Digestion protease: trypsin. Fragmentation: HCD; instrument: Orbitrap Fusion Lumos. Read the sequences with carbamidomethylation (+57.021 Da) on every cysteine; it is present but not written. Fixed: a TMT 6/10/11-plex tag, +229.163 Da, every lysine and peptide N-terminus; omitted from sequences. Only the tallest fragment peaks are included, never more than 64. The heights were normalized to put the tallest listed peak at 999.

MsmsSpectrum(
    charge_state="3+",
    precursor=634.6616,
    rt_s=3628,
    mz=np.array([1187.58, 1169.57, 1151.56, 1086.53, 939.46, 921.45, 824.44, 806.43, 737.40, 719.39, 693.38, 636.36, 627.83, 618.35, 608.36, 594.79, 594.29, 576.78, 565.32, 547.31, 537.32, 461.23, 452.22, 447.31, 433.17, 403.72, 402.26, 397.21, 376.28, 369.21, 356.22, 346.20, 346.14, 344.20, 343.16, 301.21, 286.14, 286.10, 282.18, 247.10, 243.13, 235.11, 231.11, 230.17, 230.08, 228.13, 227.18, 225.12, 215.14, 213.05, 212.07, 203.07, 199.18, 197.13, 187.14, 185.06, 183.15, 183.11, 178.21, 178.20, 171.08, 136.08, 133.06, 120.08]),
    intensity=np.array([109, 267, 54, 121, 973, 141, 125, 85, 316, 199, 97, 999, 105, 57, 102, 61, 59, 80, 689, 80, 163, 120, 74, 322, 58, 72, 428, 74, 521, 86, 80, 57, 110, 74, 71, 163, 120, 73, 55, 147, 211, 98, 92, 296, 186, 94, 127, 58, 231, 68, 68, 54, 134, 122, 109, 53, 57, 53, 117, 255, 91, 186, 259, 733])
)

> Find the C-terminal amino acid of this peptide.
N, that is, asparagine.

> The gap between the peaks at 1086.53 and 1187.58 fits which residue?
It works out to 101.05, which fits threonine (T) (residue mass 101.05).

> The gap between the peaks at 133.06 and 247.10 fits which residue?
The step is 114.04; asparagine (N) has residue mass 114.04 and matches it.

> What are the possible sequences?
ATYATSDFTLLELNN [very high, 99%]

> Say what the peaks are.
120.08 (imm. F); 133.06 (y1); 136.08 (imm. Y); 185.06 (internal SD-H2O); 187.14 (internal TL-CO); 197.13 (internal TL-H2O); 199.18 (internal LL-CO); 203.07 (internal SD); 215.14 (internal TL); 225.12 (internal LE-H2O); 227.18 (internal LL); 228.13 (internal LN); 230.08 (y2-NH3); 230.17 (tag ion); 235.11 (internal YA); 243.13 (internal LE); 247.10 (y2); 301.21 (b1); 343.16 (y3-NH3); 356.22 (internal LLE); 402.26 (b2); 537.32 (a3); 547.31 (b3-H2O); 565.32 (b3); 608.36 (a4); 618.35 (b4-H2O); 636.36 (b4); 719.39 (b5-H2O); 737.40 (b5); 806.43 (b6-H2O); 824.44 (b6); 921.45 (b7-H2O); 939.46 (b7); 1086.53 (b8); 1169.57 (b9-H2O); 1187.58 (b9)